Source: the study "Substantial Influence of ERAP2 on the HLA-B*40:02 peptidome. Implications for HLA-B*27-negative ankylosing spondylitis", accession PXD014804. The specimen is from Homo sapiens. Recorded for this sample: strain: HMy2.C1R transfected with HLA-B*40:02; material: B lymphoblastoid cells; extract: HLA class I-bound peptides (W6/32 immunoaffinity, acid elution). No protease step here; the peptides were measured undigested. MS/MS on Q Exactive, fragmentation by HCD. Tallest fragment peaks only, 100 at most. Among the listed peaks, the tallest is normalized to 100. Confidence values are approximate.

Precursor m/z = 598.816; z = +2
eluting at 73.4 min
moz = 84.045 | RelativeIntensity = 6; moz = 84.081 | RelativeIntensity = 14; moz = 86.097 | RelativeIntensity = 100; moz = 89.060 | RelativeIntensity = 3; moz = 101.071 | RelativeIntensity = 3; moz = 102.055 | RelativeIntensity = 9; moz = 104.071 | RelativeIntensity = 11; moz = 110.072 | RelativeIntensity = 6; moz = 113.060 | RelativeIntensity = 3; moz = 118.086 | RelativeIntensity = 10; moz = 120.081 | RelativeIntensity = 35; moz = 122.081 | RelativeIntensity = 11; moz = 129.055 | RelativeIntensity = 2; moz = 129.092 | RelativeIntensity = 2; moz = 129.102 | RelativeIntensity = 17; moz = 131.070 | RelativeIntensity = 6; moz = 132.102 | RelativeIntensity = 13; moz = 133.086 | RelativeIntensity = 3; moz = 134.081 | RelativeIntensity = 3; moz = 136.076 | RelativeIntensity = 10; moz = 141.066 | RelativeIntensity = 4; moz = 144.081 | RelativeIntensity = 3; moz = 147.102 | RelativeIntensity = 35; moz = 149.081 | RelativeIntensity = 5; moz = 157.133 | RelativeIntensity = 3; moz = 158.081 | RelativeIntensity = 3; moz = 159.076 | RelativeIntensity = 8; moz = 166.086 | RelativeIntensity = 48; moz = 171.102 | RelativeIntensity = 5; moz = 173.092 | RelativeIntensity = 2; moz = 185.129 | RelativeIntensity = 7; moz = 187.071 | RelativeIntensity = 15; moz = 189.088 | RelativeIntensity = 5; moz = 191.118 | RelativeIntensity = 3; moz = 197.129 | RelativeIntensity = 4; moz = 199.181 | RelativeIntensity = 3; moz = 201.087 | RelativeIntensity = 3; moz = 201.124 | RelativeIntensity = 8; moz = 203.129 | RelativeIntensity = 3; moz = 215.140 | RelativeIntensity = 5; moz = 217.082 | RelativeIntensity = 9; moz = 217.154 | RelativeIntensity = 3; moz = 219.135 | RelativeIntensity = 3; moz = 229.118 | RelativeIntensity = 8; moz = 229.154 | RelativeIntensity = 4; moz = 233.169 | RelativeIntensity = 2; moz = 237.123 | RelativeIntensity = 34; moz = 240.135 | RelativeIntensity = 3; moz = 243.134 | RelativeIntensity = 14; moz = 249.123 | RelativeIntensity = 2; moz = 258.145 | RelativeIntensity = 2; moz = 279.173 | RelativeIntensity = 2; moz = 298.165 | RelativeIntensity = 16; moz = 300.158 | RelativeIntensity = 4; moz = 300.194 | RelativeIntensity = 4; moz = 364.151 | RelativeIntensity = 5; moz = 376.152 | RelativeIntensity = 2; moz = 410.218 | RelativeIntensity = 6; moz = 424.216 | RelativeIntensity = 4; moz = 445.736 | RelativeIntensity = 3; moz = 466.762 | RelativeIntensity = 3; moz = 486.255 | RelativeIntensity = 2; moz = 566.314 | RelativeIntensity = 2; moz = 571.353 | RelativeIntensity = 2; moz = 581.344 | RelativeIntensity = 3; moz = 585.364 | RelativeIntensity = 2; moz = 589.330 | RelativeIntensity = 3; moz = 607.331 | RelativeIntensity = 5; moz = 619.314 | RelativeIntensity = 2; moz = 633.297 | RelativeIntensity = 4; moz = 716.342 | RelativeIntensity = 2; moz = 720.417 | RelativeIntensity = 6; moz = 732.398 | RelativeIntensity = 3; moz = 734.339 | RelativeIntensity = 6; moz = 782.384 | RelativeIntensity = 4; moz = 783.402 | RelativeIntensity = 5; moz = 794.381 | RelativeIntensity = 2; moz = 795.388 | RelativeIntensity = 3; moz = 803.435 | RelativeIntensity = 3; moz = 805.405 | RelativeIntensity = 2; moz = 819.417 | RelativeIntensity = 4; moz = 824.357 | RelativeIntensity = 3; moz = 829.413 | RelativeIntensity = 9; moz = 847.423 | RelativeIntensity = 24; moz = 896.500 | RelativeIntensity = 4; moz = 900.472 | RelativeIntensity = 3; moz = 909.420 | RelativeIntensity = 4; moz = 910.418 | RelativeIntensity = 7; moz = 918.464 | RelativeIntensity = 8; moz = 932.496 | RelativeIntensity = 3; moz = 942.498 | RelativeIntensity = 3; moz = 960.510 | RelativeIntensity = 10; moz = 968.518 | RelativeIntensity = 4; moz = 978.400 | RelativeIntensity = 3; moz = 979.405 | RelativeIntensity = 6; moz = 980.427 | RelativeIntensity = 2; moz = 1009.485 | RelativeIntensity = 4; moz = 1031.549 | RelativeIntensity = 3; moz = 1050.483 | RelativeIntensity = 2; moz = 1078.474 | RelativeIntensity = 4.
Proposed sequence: VEM[Oxidation]KETIIAF
Reliability: 99%
Not ruled out: none in contention
Chemical formula: C54H89N11O17S; Share of listed intensity explained: 48%; Protein: Eukaryotic translation initiation factor 3 subunit B (EIF3B, P55884); Residues: 559-568; Protein's organism: Homo sapiens; Measured neutral mass: 1195.617 Da; Order not fixed by the main ion series: V1-E2, K4-E5
Fragment assignments: {"86.10": "imm L/I", "166.09": "y1", "120.08": "imm F", "237.12": "y2", "847.42": "b7", "84.08": "imm K-NH3", "960.51": "b8", "102.06": "imm E", "829.41": "b7-H2O", "229.12": "b2", "201.12": "a2", "185.13": "int. IA", "84.05": "imm E-H2O", "734.34": "b6", "215.14": "int. TI", "968.52": "y8", "633.30": "b5", "424.22": "b7(2+)", "197.13": "int. TI-H2O", "157.13": "int. IA-CO", "942.50": "b8-H2O", "240.14": "int. KE-H2O", "1031.55": "b9", "258.15": "int. KE", "376.15": "b3"}